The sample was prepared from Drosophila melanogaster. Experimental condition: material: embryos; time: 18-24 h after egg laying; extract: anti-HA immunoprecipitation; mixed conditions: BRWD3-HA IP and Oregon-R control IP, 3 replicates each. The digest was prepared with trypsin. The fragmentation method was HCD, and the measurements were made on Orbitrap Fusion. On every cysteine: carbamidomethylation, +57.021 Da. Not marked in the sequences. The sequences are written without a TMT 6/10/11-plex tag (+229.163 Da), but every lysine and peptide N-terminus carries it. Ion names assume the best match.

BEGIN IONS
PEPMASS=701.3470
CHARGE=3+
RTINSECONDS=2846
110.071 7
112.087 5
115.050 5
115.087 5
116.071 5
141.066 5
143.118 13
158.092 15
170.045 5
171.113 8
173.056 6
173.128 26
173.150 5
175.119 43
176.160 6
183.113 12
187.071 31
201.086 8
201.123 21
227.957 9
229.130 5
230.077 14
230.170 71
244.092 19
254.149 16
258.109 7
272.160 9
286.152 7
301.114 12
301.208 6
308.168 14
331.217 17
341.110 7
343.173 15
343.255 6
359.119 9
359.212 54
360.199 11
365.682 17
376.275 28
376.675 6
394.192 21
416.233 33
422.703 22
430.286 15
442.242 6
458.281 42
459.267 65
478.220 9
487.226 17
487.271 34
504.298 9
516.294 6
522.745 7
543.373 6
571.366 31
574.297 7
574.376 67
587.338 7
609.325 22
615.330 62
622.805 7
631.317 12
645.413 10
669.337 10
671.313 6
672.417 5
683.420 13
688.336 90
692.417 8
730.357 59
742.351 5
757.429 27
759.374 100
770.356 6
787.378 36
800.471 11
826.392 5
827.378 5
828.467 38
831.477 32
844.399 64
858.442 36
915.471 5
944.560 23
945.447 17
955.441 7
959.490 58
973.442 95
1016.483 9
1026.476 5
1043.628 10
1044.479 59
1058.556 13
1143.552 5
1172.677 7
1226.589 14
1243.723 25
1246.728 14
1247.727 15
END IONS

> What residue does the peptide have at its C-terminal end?
Arginine (R)

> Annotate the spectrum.
y1 175.119
y4 360.199
y5 459.267
y6 574.297
y7 631.317
y8 688.336
y9 759.374
y10 858.442
y11 959.490
y12 1058.556
b1 301.208
b2 416.233
b3 487.271
b4 615.330
b5 730.357
b6 787.378
b7 844.399
b8 973.442
b9 1044.479
b10 1143.552
y1-NH3 158.092
y2-NH3 229.130
y3-NH3 286.152
y4-NH3 343.173
y5-NH3 442.242
y8-NH3 671.313
y9-NH3 742.351
b6-NH3 770.356
b7-H2O 826.392
b7-NH3 827.378
b9-H2O 1026.476
b11-H2O 1226.589
a4 587.338
a8 945.447
a9 1016.483
internal GG 115.050
internal AV-CO 143.118
internal AV 171.113
internal N(deam)G 173.056
internal VT-CO 173.128
internal VT-H2O 183.113
internal DA 187.071
internal EA 201.086
internal VT 201.123
internal N(deam)GG 230.077
internal QN(deam) 244.092
internal AVT-H2O 254.149
internal GEA 258.109
internal AVT 272.160
internal QN(deam)G 301.114
internal N(deam)GGE 359.119
immonium R-NH3 112.087
intact tag 230.170

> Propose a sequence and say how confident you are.
ADAQN(deam)GGEAVTVAGGDVGGAR
Chance of being right: 99%
Other possibilities: n/a

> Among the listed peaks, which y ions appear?
y1, y4, y5, y6, y7, y8, y9, y10, y11 and y12.